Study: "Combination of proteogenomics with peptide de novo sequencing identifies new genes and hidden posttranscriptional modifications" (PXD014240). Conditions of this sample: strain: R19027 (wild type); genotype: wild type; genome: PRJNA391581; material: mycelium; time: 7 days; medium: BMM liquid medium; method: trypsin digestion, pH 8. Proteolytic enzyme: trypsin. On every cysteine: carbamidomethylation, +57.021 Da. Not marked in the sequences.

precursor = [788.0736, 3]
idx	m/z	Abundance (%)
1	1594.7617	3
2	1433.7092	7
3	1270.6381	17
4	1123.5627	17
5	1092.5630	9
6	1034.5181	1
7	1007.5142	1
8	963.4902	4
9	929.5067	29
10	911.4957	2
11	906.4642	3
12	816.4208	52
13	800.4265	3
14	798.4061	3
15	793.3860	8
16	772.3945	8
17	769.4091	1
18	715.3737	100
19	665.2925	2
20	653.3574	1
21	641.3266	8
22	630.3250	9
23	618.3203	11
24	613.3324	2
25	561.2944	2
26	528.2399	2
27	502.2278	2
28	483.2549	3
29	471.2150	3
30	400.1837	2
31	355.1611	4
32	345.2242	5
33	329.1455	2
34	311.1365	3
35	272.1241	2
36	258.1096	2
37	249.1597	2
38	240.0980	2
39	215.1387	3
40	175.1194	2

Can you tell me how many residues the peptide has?
The peptide has 23 residues.

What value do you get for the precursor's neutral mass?
2361.199 Da, calculated as (m/z − 1.00728) × 3.

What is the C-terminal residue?
Arginine [R].

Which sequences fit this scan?
AAEQAGIKPAADFYITPGSEGIR, probability 99%

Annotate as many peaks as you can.
175.1194 y1, 215.1387 internal IT, 240.0980 internal EQ-H2O, 258.1096 internal EQ, 272.1241 b3, 311.1365 internal FY, 329.1455 internal AEQ, 345.2242 y3, 355.1611 internal PAAD, 400.1837 b4, 471.2150 b5, 502.2278 internal PAADF, 528.2399 b6, 561.2944 y5, 613.3324 a7, 618.3203 y6, 641.3266 b7, 665.2925 internal PAADFY, 715.3737 y7, 769.4091 b8, 798.4061 y8-H2O, 816.4208 y8, 911.4957 y9-H2O, 929.5067 y9, 1092.5630 y10, 1123.5627 b12, 1270.6381 b13, 1433.7092 b14

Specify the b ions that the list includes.
b3, b4, b5, b6, b7, b8, b12, b13 and b14.

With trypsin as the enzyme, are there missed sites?
No.

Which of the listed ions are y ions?
y1, y3, y5, y6, y7, y8, y9 and y10.

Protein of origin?
Aconitate hydratase, mitochondrial (SMACR_05601, A0A8S8ZDA9), residues 427 to 449.